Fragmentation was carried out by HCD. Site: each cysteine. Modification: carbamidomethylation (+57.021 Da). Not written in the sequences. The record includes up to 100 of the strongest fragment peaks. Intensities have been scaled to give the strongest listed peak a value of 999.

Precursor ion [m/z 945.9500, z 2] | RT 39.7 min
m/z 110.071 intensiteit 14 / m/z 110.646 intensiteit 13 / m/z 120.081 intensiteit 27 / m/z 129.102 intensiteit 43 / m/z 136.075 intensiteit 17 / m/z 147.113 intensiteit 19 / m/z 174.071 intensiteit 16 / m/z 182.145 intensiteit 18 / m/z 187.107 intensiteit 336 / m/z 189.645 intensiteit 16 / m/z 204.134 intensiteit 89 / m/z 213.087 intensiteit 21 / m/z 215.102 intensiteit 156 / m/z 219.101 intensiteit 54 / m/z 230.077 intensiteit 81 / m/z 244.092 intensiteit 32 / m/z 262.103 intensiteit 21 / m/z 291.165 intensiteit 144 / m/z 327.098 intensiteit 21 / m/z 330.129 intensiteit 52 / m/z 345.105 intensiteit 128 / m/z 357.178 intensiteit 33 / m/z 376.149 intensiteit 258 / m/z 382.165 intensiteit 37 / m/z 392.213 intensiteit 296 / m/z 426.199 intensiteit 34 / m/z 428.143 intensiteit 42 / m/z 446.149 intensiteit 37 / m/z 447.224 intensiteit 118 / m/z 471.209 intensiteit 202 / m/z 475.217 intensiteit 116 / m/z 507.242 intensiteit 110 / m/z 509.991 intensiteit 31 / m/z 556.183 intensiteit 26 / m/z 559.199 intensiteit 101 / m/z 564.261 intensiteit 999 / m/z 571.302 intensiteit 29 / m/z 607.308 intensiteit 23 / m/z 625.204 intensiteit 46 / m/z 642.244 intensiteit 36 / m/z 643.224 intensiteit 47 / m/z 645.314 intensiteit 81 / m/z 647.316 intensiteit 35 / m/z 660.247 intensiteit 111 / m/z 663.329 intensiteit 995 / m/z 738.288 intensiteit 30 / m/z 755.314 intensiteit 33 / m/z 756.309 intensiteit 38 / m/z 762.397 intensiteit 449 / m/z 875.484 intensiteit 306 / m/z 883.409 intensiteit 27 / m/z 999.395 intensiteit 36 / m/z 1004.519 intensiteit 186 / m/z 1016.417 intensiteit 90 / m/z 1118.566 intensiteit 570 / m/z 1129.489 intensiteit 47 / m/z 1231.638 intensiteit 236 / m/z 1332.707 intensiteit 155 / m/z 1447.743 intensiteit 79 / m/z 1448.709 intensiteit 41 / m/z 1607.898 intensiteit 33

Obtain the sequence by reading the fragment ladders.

Neutral precursor mass: 1889.885 Da, from m/z 945.9500 at charge 2+.

Reading the y ions from the C-terminus, with water plus a proton (19.018) as the start:
y1 147.113: +128.095 = K
y2 204.134: +57.021 = G
y3 291.165: +87.031 = S
y4 392.213: +101.048 = T
y5 507.242: +115.029 = D
y6 564.261: +57.019 = G
y7 663.329: +99.068 = V
y8 762.397: +99.068 = V
y9 875.484: +113.087 = L/I
y10 1004.519: +129.035 = E
y11 1118.566: +114.047 = N
y12 1231.638: +113.072 = L/I
Intact peptide (MH+) less the final y ion: 659.25 = a gap of unknown composition

Series: b; read from: N-terminus; start: a proton (1.007):
b2 215.102: +214.095 = possibly D + V (order not shown)
b3 330.129: +115.027 = D
b5 559.199: +229.070 = possibly D + N (order not shown)
b6 660.247: +101.048 = T
b ion 1016.417: +356.170 = a gap of unknown composition
b ion 1129.489: +113.072 = L/I

What the steps support is <214.095>D<229.070>TLNELVVGDTSGK; they leave the rest open. L = Leu or Ile.

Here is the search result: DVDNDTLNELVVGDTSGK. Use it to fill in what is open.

214.095: DV, 214.095 by calculation
229.070: ND, 229.070 by calculation
Peptide mass: 1889.885 Da (calculated).

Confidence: near certain
Fragment ions: 129.102 is y1-H2O; 147.113 is y1; 187.107 is a2; 204.134 is y2; 215.102 is b2; 230.077 is internal DN; 244.092 is internal NE; 291.165 is y3; 330.129 is b3; 345.105 is internal DND; 357.178 is internal LNE; 392.213 is y4; 446.149 is internal DNDT; 507.242 is y5; 559.199 is b5; 564.261 is y6; 642.244 is b6-H2O; 643.224 is b6-NH3; 645.314 is y7-H2O; 660.247 is b6; 663.329 is y7; 755.314 is b7-H2O; 756.309 is b7-NH3; 762.397 is y8; 875.484 is y9; 999.395 is b9-NH3; 1004.519 is y10; 1016.417 is b9; 1118.566 is y11; 1129.489 is b10; 1231.638 is y12; 1332.707 is y13; 1447.743 is y14